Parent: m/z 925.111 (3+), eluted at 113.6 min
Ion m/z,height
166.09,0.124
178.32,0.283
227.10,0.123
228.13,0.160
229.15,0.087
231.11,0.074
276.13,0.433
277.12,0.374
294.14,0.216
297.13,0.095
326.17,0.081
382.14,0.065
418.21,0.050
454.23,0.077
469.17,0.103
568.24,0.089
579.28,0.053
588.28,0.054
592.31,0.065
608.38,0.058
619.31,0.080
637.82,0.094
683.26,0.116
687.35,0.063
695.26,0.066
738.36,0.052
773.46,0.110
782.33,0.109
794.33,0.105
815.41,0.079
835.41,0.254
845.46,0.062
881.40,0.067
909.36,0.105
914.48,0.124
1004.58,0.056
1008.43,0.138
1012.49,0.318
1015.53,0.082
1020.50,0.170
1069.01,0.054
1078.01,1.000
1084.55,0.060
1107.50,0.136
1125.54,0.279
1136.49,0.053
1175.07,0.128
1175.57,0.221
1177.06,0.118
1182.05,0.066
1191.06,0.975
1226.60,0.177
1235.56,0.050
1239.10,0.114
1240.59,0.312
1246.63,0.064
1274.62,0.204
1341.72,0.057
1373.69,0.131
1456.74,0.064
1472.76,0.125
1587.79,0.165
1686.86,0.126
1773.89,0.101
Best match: MISRTPEVTC(+57.02)VVVDVSHEDPEVQF, 99%
Chemical formula: C119H189N31O41S2
Calculated monoisotopic mass: 2772.3099 Da
Bond coverage: 15 of 23
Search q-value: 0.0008
Observed mass: 2772.311 Da
Peak annotations: y1 (166.09) | y2 (294.14) | y5 (619.31) | b7 (815.41) | b8 (914.48) | b9 (1015.53) | b10(2+) (588.28) | b11 (1274.62) | b11(2+) (637.82) | b12 (1373.69) | b12(2+) (687.35) | b13 (1472.76) | b14 (1587.79) | b15 (1686.86) | b16 (1773.89) | b18(2+) (1020.50) | b19(2+) (1078.01) | b21(2+) (1191.06) | b22(2+) (1240.59) | y2-H2O (276.13) | y2-NH3 (277.12) | b10-H2O(2+) (579.28) | b15-NH3(2+) (835.41) | b19-H2O(2+) (1069.01) | b21-H2O(2+) (1182.05) | a11 (1246.63) | internal PE (227.10) | internal VQ (228.13) | internal PEV (326.17) | internal HED (382.14) | internal PEVQ (454.23) | internal SHED (469.17)

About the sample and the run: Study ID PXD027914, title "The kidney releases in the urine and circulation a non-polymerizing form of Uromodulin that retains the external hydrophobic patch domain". The sample is from Homo sapiens. Recorded for this sample: method: Orbitrap Fusion Lumos, chymotrypsin digest, EThcD. The peptides result from digestion with chymotrypsin. Ion dissociation was performed by HCD.